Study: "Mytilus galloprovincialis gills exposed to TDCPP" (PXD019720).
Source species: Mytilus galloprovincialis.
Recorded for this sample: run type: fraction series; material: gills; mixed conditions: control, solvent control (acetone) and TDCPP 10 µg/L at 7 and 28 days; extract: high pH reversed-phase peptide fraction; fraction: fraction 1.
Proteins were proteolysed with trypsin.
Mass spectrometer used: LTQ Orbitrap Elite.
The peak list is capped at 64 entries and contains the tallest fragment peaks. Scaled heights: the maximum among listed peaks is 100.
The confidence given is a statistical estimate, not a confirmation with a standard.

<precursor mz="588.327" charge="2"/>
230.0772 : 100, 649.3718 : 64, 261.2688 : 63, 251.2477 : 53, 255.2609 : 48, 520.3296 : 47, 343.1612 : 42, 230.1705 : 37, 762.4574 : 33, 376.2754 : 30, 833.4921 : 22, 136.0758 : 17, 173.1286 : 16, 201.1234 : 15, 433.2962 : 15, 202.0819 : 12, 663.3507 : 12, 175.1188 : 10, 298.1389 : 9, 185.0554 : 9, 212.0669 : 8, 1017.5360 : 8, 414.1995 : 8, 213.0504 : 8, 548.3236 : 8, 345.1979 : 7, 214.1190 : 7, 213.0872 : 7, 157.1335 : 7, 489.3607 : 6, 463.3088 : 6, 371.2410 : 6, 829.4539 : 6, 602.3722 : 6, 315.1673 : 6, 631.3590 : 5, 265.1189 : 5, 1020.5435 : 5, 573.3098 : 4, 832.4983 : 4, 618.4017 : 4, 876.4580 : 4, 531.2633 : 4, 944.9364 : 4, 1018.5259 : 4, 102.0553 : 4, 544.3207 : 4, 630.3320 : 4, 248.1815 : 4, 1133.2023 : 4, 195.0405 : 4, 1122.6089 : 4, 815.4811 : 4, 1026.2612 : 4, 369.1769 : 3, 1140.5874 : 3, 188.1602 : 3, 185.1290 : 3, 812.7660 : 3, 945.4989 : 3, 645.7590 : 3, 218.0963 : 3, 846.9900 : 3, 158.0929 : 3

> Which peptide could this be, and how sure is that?
DNLAIEGSK[+229.1629]
Assignment confidence: confident

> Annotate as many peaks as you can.
376.2754 [y1], 463.3088 [y2], 520.3296 [y3], 649.3718 [y4], 762.4574 [y5], 833.4921 [y6], 230.0772 [b2], 343.1612 [b3], 414.1995 [b4], 631.3590 [y4-H2O], 815.4811 [y6-H2O], 212.0669 [b2-H2O], 213.0504 [b2-NH3], 202.0819 [a2], 315.1673 [a3], 157.1335 [LA-CO internal], 185.1290 [LA internal], 102.0553 [imm E], 230.1705 [cleaved tag]

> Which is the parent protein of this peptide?
Myeloid leukemia factor 1 (MGAL_10B001695, A0A8B6BGN5), residues 231 to 239.

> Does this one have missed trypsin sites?
Missed cleavages: none.